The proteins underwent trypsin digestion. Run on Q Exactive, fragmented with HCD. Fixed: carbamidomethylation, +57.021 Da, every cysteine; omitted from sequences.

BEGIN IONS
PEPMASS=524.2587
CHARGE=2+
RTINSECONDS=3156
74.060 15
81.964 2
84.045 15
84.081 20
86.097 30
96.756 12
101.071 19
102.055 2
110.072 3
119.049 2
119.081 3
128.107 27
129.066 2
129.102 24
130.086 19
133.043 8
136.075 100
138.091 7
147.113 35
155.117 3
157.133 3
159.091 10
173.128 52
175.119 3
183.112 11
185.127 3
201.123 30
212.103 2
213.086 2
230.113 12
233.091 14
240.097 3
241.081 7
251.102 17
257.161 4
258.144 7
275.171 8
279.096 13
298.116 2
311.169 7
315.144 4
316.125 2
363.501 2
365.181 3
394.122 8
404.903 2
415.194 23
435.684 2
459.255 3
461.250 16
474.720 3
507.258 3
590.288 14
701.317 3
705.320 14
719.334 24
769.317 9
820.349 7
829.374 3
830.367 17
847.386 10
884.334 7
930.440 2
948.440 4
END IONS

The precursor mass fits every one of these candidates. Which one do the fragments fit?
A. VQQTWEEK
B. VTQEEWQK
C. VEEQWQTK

B fits best.

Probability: 99%
Fragment assignments: 74.06 [T immonium], 84.05 [E-H2O immonium], 84.08 [K-NH3 immonium], 101.07 [Q immonium], 102.06 [E immonium], 129.10 [y1-H2O], 130.09 [y1-NH3], 147.11 [y1], 159.09 [W immonium], 173.13 [a2], 183.11 [b2-H2O], 201.12 [b2], 257.16 [y2-H2O], 258.14 [y2-NH3], 275.17 [y2], 311.17 [b3-H2O], 415.19 [y6-H2O^2+], 461.25 [y3], 474.72 [y7^2+], 590.29 [y4], 719.33 [y5], 829.37 [y6-H2O], 830.37 [y6-NH3], 847.39 [y6], 948.44 [y7]